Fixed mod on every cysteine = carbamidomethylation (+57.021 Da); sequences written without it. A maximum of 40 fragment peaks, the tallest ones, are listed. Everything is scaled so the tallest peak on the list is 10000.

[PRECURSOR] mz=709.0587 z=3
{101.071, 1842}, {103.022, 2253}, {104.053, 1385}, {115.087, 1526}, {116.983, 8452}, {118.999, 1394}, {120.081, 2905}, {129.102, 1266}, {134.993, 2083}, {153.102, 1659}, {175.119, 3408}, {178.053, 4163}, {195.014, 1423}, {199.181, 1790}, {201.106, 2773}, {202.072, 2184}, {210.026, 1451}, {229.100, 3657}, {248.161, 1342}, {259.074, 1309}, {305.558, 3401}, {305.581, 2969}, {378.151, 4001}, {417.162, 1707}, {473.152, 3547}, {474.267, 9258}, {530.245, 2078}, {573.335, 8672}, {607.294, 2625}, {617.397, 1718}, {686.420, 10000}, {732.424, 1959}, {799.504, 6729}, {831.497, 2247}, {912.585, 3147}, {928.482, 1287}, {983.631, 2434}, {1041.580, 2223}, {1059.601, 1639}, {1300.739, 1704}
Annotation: [(175.119, "y1"), (474.267, "y4"), (573.335, "y5"), (686.420, "y6"), (799.504, "y7"), (912.585, "y8"), (983.631, "y9"), (417.162, "b4"), (530.245, "b5"), (607.294, "b12++"), (101.071, "Q immonium")]
Match: ASEELR(cit)QAGAQALILVGLER
Confidence: 0.40
Not ruled out: something else - 0.60
Precursor neutral mass: 2124.154 Da

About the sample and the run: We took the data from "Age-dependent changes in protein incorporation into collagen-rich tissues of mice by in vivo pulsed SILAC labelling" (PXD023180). Material from Mus musculus was analysed. The sample: treatment: pulsed SILAC heavy lysine diet. Proteins were digested with trypsin. Fragmentation by HCD.